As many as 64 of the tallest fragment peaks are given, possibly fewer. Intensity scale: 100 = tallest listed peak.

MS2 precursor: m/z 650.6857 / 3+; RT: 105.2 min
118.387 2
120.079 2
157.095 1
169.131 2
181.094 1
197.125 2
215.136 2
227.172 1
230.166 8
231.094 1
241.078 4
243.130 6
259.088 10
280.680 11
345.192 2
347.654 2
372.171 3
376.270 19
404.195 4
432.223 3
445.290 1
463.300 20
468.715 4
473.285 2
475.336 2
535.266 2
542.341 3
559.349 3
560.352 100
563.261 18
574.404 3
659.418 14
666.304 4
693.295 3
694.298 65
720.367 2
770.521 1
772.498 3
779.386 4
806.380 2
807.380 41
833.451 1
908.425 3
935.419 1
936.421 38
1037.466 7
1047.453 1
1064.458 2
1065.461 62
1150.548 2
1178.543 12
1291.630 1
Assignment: (+229.16)-DSMMIEELLVPSK(+229.16) - confident
Mods: a TMT 6/10/11-plex tag on the N-terminus and a TMT 6/10/11-plex tag on K13; Calculated monoisotopic mass: 1949.0619 Da; Precursor error: -13.7 ppm; Explained intensity: 93%; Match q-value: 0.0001; Protein: Ankyrin-3 (Ank3, G5E8K5); Location: 934-946; Taxon: Mus musculus
Peak assignments: y_1+ = 376.27, y_2+ = 463.30, y_3+ = 560.35, y_3++ = 280.68, y_4+ = 659.42, y_5+ = 772.50, b_1+ = 345.19, b_2+ = 432.22, b_3+ = 563.26, b_4+ = 694.30, b_5+ = 807.38, b_6+ = 936.42, b_7+ = 1065.46, b_8+ = 1178.54, b_9+ = 1291.63, y_2-H2O+ = 445.29, y_3-H2O+ = 542.34, b_7-H2O+ = 1047.45, a_3+ = 535.27, a_4+ = 666.30, a_5+ = 779.39, a_6+ = 908.43, a_7+ = 1037.47, a_8+ = 1150.55, internal-VP-CO = 169.13, internal-VP = 197.13, internal-IE-CO = 215.14, internal-LL = 227.17, internal-EE-CO = 231.09, internal-EE-H2O = 241.08, internal-IE = 243.13, internal-EE = 259.09, internal-IEE = 372.17, tag ion = 230.17
Likely interfering peptide: (+229.16)-EM(+15.99)LTLPTFPVVVK(+229.16), 3+, precursor 650.05. Ions: y_2+ = 475.34, y_3+ = 574.40, b_4+ = 720.37, y_5+ = 770.52, b_5+ = 833.45

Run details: The sample was sourced from Mus musculus. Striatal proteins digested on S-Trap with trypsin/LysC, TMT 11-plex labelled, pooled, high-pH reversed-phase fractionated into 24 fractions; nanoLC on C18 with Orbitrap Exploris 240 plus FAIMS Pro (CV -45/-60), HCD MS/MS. Sample details: run type: fraction series; material: striatum; mixed conditions: vehicle + L-dopa and sitagliptin + L-dopa; fraction: fraction 01. Peptides were generated by digestion with trypsin. Peptides were fragmented with HCD and the spectra were recorded on Orbitrap Exploris 240.